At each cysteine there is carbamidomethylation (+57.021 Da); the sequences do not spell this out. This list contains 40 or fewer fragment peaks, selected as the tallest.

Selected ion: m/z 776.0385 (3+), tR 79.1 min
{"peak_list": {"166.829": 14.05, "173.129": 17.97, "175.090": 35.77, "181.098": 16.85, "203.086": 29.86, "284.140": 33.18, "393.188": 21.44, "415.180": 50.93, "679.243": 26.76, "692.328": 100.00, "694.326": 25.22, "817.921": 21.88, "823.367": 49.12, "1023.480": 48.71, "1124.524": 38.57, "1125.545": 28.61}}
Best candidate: AMEESMPTIIVTTVMPWMMK (very likely, 90%)
Modifications: none; Formula: C102H168N22O29S5; Precursor mass error: -0.6 ppm; Source protein: Pisatin demethylase (FUG_LOCUS220841, A0A2H3GUV9); Location: 208-227; Observed mass: 2325.094 Da; Residues whose order the peaks leave open: A1-M2, E3-M6, P7-V11, T13-V14, P16-K20
Peak annotations:
692.328	y5
415.180	int. MPW
823.367	y6
1023.480	y8
1124.524	y9
175.090	a2
284.140	int. PW
203.086	b2
679.243	b6

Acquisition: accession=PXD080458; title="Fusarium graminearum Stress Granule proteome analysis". The sample was taken from Fusarium graminearum. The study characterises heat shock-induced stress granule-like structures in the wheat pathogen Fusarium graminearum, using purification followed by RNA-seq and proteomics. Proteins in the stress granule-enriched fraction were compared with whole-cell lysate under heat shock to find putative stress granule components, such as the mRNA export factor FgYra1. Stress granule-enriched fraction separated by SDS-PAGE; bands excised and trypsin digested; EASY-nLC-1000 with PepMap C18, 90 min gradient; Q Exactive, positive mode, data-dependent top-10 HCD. Experimental condition: extract: stress granule-enriched fraction. Digestion of the proteins employed trypsin. Instrument | Q Exactive.